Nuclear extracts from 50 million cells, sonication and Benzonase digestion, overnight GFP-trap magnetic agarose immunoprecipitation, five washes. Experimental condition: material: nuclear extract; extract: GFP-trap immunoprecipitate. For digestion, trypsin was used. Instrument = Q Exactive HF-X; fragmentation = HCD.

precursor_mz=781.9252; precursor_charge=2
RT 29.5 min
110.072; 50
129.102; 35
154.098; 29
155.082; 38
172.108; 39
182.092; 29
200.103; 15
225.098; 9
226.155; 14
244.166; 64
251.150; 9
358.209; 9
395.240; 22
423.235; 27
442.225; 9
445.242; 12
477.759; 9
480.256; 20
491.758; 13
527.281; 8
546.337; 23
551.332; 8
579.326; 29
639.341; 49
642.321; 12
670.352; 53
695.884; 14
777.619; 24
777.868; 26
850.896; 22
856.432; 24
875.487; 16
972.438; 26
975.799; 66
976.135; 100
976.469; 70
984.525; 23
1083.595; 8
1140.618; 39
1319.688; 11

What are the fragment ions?
y2 = 244.166, y3 = 358.209, y4 = 445.242, y6 = 670.352, y7 = 856.432, y8 = 984.525, y9 = 1083.595, y10 = 1140.618, y11²⁺ = 639.341, y12²⁺ = 695.884, b4 = 423.235, b5 = 480.256, b6 = 579.326, b12 = 1319.688, y1-H2O = 129.102, y2-H2O = 226.155, b2-H2O = 155.082, b8-H2O = 875.487, a4 = 395.240, a6 = 551.332, internal-LH = 251.150, imm H = 110.072

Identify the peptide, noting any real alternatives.
TALHGVKWPQSNPK (99%)

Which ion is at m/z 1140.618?
m/z 1140.618 is assigned as y10, that is, the last 10 residues (GVKWPQSNPK), charge 1+.

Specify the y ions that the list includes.
y2, y3, y4, y6, y7, y8, y9, y10, y11 and y12.

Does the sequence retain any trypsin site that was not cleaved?
Cleavage was missed after K7, for a total of 1.